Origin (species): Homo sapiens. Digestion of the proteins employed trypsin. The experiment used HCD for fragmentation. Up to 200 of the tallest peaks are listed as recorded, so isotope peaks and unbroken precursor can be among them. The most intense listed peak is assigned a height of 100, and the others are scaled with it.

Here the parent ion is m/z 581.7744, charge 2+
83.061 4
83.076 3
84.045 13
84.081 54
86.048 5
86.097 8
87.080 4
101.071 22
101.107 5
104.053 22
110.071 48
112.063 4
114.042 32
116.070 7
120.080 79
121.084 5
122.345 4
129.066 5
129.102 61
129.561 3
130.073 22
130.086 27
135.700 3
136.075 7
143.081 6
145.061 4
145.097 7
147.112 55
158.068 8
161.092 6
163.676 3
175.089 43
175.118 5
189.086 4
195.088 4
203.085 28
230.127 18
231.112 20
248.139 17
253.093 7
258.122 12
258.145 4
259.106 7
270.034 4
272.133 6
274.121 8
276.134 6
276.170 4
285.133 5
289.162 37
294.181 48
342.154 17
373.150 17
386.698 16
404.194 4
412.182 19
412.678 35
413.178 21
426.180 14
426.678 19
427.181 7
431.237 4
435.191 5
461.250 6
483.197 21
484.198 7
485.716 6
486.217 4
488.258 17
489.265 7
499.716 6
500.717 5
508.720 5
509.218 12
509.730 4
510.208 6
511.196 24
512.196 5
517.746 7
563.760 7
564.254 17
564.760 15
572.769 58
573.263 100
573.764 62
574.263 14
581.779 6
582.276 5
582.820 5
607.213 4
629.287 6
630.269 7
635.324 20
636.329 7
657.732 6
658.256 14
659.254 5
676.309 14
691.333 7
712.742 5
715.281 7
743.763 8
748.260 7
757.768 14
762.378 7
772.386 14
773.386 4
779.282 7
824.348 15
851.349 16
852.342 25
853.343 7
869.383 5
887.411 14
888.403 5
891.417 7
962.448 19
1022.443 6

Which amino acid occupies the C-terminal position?
It is lysine (K).

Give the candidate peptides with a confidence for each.
QFDHFGHFK [0.99]

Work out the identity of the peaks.
84.045 imm Q-NH3, 84.081 imm K-NH3, 101.071 a1, 101.107 imm K, 110.071 imm H, 120.080 imm F, 121.084 imm F 13C, 129.102 y1-H2O, 130.086 y1-NH3, 147.112 y1, 195.088 internal GH, 248.139 a2, 253.093 internal DH, 258.122 b2-H2O, 259.106 b2-NH3, 276.134 b2, 276.170 y2-H2O, 285.133 internal HF, 294.181 y2, 342.154 internal HFG, 373.150 b3-H2O, 386.698 y6²⁺, 426.180 b7-H2O²⁺, 426.678 b7-NH3²⁺, 427.181 b7-NH3²⁺ 13C, 431.237 y3, 435.191 b7²⁺, 488.258 y4, 489.265 y4 13C, 499.716 b8-H2O²⁺, 508.720 b8²⁺, 510.208 b4-H2O, 511.196 b4-NH3, 512.196 b4-NH3 13C, 517.746 y8²⁺, 572.769 p-H2O²⁺, 573.263 p-NH3²⁺, 573.764 p-NH3²⁺ 13C, 574.263 p-NH3²⁺ 13C2, 635.324 y5, 636.329 y5 13C, 658.256 b5-NH3, 659.254 b5-NH3 13C, 715.281 b6-NH3, 772.386 y6, 773.386 y6 13C, 851.349 b7-H2O, 852.342 b7-NH3, 853.343 b7-NH3 13C, 869.383 b7, 887.411 y7

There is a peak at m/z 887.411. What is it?
Identity of m/z 887.411: y7 - the last 7 residues (DHFGHFK), charge 1+.